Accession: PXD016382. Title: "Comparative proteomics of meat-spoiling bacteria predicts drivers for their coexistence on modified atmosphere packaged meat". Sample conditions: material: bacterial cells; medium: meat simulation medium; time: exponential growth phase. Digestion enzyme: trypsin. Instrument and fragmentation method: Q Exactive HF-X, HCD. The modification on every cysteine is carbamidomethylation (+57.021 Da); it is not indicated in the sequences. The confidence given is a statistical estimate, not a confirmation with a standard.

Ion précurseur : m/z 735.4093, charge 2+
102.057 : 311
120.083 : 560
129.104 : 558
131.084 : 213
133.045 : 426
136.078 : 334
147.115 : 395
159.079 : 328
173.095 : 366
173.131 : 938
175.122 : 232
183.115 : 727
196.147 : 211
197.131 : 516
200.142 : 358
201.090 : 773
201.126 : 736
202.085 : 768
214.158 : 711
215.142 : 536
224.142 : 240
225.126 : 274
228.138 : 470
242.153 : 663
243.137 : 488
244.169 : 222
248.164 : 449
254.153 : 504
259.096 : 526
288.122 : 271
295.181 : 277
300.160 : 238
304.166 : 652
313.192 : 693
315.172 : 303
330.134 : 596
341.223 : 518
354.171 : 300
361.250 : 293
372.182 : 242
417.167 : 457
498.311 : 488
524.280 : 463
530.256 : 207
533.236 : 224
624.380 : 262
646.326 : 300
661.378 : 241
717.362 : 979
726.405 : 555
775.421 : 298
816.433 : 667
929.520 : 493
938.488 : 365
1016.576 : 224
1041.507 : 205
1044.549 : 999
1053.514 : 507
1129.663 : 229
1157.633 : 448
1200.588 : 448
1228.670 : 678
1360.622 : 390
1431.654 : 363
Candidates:
* QLAIDLVAINDER (confidence 99%)
Molecular formula: C63H108N18O22
Precursor mass error: +10.5 ppm
Intensity explained: 35%
Backbone bonds with an ion: 10 of 12
Annotated peaks:
102.057 : 311 <E immonium>
120.083 : 560 <?>
129.104 : 558 <?>
131.084 : 213 <?>
133.045 : 426 <?>
136.078 : 334 <?>
147.115 : 395 <?>
159.079 : 328 <?>
173.095 : 366 <?>
173.131 : 938 <?>
175.122 : 232 <y1>
183.115 : 727 <?>
196.147 : 211 <?>
197.131 : 516 <?>
200.142 : 358 <?>
201.090 : 773 <?>
201.126 : 736 <?>
202.085 : 768 <?>
214.158 : 711 <a2>
215.142 : 536 <?>
224.142 : 240 <b2-H2O>
225.126 : 274 <b2-NH3>
228.138 : 470 <?>
242.153 : 663 <b2>
243.137 : 488 <?>
244.169 : 222 <?>
248.164 : 449 <?>
254.153 : 504 <?>
259.096 : 526 <?>
288.122 : 271 <?>
295.181 : 277 <b3-H2O>
300.160 : 238 <internal-AID>
304.166 : 652 <y2>
313.192 : 693 <b3>
315.172 : 303 <?>
330.134 : 596 <?>
341.223 : 518 <?>
354.171 : 300 <?>
361.250 : 293 <?>
372.182 : 242 <?>
417.167 : 457 <?>
498.311 : 488 <?>
524.280 : 463 <b5-NH3>
530.256 : 207 <?>
533.236 : 224 <y4>
624.380 : 262 <?>
646.326 : 300 <y5>
661.378 : 241 <?>
717.362 : 979 <y6>
726.405 : 555 <p-H2O^2>
775.421 : 298 <?>
816.433 : 667 <y7>
929.520 : 493 <y8>
938.488 : 365 <?>
1016.576 : 224 <?>
1041.507 : 205 <?>
1044.549 : 999 <y9>
1053.514 : 507 <?>
1129.663 : 229 <?>
1157.633 : 448 <y10>
1200.588 : 448 <?>
1228.670 : 678 <y11>
1360.622 : 390 <?>
1431.654 : 363 <?>